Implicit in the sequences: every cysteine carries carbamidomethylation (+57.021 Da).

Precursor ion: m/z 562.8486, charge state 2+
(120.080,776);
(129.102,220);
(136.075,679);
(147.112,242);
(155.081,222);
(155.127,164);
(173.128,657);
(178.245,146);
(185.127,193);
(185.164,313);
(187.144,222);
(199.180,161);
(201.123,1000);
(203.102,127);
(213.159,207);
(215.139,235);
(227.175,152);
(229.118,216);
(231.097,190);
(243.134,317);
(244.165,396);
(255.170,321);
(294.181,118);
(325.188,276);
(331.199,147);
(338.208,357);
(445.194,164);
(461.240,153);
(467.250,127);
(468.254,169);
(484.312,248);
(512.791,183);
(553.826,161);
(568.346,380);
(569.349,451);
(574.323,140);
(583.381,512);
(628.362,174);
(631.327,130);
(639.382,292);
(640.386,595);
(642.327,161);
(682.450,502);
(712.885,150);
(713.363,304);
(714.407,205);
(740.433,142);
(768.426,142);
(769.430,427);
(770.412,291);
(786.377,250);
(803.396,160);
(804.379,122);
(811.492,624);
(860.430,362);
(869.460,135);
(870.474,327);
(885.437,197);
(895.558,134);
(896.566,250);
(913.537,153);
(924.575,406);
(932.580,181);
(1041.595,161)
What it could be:
1) SLLEVVVLSR(+10.01) [firm, 99%]
Modifications: a heavy SILAC label on R10; Elemental formula: C44[13C]6H91N9[15N]4O15; Matched intensity: 23%; Cleavages seen: 6 of 9; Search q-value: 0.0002; Taxon: Homo sapiens; Neutral mass: 1123.683 Da
Matched peaks: a2 = 173.128, y1 = 185.127, b2 = 201.123, y4 = 484.312, y5 = 583.381, y6 = 682.450, y7 = 811.492, y8 = 924.575

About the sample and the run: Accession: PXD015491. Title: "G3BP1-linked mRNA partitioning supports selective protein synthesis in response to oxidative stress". Origin (species): Homo sapiens. Proteins were subjected to digestion with trypsin. Run on Orbitrap Fusion Lumos, fragmented with HCD.